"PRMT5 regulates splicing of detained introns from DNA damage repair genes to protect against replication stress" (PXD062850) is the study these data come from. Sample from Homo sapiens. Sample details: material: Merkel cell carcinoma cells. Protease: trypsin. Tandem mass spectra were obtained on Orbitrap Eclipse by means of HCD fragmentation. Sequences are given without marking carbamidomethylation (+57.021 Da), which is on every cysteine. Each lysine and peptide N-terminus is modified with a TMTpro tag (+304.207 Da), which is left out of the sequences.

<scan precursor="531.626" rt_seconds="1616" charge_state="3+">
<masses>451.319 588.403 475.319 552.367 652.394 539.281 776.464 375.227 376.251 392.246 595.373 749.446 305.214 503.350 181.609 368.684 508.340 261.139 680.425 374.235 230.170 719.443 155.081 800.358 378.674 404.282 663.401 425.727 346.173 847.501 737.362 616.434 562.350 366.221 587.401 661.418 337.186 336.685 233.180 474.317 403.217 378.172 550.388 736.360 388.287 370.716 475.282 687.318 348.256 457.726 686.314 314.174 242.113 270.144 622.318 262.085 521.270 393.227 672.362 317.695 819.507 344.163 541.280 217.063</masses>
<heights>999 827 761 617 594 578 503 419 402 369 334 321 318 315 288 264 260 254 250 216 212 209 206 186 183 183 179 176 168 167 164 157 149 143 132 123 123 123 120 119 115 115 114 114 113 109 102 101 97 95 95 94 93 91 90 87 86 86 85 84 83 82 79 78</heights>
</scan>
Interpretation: SM[Oxidation]M[Oxidation]NLQTK, probability 0.99
Modified residues: oxidation on M2 and oxidation on M3
Chemical formula: C54[13C]14H119N13[15N]4O21S2
Intensity explained: 28%
Cleavages seen: 7 of 7
Protein: DNA topoisomerase 1 (TOP1, P11387)
Location: 643-650
Taxon: Homo sapiens
Neutral mass: 1591.856 Da
Stretches of unproven order: none
What each peak is:
- 305.214: cleaved tag
- 392.246: b1
- 451.319: y1
- 475.282: b2-CH4SO
- 521.270: b2-H2O
- 539.281: b2
- 552.367: y2
- 622.318: b3-CH4SO
- 663.401: y3-NH3
- 680.425: y3
- 686.314: b3
- 736.360: b4-CH4SO
- 800.358: b4